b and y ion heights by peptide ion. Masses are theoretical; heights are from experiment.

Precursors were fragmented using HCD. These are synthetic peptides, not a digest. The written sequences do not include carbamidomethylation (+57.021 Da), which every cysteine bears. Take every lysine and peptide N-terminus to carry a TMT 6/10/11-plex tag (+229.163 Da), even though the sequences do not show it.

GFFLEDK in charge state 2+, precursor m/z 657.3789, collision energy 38
* 287.192   28 (b1)
* 376.276   100 (y1)
* 434.260   42 (b2)
* 491.303   28 (y2)
* 581.328   37 (b3)
* 620.345   26 (y3)
* 694.413   20 (b4)
* 733.429   22 (y4)
* 823.455   18 (b5)
* 880.498   15 (y5)
* 938.482   42 (b6)
* 1027.566   7 (y6)

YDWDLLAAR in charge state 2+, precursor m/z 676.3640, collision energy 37
* 175.119   61 (y1)
* 246.156   8 (y2)
* 317.193   7 (y3)
* 393.234   13 (b1)
* 430.277   7 (y4)
* 508.260   52 (b2)
* 543.361   84 (y5)
* 658.388   8 (y6)
* 694.340   8 (b3)
* 809.367   100 (b4)
* 844.468   49 (y7)
* 922.451   56 (b5)
* 959.495   18 (y8)
* 1035.535   20 (b6)
* 1106.572   14 (b7)
* 1177.609   11 (b8)

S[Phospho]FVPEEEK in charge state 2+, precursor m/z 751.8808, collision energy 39
* 376.276   48 (y1)
* 397.169   22 (b1)
* 430.732   5 (y5 2+)
* 505.318   25 (y2)
* 544.237   3 (b2)
* 634.361   24 (y3)
* 643.305   13 (b3)
* 763.404   10 (y4)
* 860.456   100 (y5)
* 959.525   8 (y6)
* 1106.593   4 (y7)